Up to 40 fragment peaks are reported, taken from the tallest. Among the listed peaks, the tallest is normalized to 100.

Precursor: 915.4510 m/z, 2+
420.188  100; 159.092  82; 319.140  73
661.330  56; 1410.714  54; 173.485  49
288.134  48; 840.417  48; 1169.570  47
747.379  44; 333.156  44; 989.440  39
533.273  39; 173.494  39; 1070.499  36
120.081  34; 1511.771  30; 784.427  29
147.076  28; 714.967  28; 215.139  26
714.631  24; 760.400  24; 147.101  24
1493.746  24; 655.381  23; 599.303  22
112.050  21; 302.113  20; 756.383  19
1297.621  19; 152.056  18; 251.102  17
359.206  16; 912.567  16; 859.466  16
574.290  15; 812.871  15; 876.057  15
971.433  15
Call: GLAEDIENEVVQITWN (highly likely)
Molecular formula: C80H124N20O29 | Calculated mass: 1828.8843 Da | Explained intensity: 55% | Bonds covered: 7 of 15 | Protein: 116 kDa U5 small nuclear ribonucleoprotein component (EFTUD2, Q15029) | Taxon: Homo sapiens | Stretches of unproven order: G1-I6, E7-E9, W15-N16
Peak identities:
y3 420.188
immonium W 159.092
y2 319.140
y5 661.330
b13 1410.714
int TW 288.134
b11 1169.570
y4 533.273
b10 1070.499
b14 1511.771
int IT 215.139
y6 760.400
b14-H2O 1493.746
b6 599.303
y2-NH3 302.113
b12 1297.621
y7 859.466
b9 971.433

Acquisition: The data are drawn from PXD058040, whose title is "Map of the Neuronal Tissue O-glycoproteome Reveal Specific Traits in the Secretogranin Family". Organism: Homo sapiens. The study maps GalNAc-type O-glycosylation and glycosaminoglycan (GAG) attachment sites on neuronal proteins. These runs analyse GAG-glycopeptides from the secretome of wild-type SH-SY5Y neuroblastoma cells, used to identify GAG attachment sites, for example on Chromogranin A. The sample: strain: SH-SY5Y; material: conditioned culture medium (secretome); genotype: wild type; medium: serum-free RPMI. Digestion was done with trypsin. The measurements used Orbitrap Fusion as the mass spectrometer and HCD for fragmentation.